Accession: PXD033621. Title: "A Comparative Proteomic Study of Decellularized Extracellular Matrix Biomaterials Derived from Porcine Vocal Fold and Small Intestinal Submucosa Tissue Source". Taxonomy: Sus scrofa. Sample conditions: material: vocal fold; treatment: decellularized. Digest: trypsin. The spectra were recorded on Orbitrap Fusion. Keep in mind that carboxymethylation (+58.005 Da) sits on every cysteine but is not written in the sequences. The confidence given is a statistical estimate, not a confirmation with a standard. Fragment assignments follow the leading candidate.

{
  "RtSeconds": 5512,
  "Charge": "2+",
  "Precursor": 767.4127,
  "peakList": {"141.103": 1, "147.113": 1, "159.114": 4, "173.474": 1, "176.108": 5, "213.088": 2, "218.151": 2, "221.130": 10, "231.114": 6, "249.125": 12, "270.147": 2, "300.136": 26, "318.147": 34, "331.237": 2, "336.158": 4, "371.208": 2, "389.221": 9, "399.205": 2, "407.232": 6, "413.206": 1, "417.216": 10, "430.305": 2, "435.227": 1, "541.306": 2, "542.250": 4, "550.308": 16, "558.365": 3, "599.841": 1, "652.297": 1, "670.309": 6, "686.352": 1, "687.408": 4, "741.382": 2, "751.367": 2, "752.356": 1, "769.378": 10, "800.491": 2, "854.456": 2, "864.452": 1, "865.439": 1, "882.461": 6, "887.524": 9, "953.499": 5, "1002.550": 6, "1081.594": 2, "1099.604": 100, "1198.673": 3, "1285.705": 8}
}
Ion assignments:
- 147.113: y1 +K
- 218.151: y2 +A
- 331.237: y3 +L
- 430.305: y4 +V
- 558.365: y5 +Q
- 687.408: y6 +E
- 800.491: y7 +L
- 887.524: y8 +S
- 1002.550: y9 +D
- 1099.604: y10 +P
- 550.308: y10^2
- 1198.673: y11 +V
- 599.841: y11^2
- 1285.705: y12 +S
- 249.125: b2 +FT
- 336.158: b3 +S
- 435.227: b4 +V
- 1081.594: y10-18
- 541.306: y10-18^2
- 231.114: b2-18
- 318.147: b3-18
- 417.216: b4-18
- 221.130: a2
- 407.232: a4
- 213.088: PD internal
- 413.206: PDSL internal
- 542.250: PDSLE internal
- 670.309: PDSLEQ internal
Likeliest peptide: FTSVPDSLEQVLAK
Reliability: 0.99
Competing matches: none
PTMs: none
Mass error: +1.4 ppm
Backbone bonds with an ion: 12 of 13
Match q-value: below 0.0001
Neutral mass: 1532.811 Da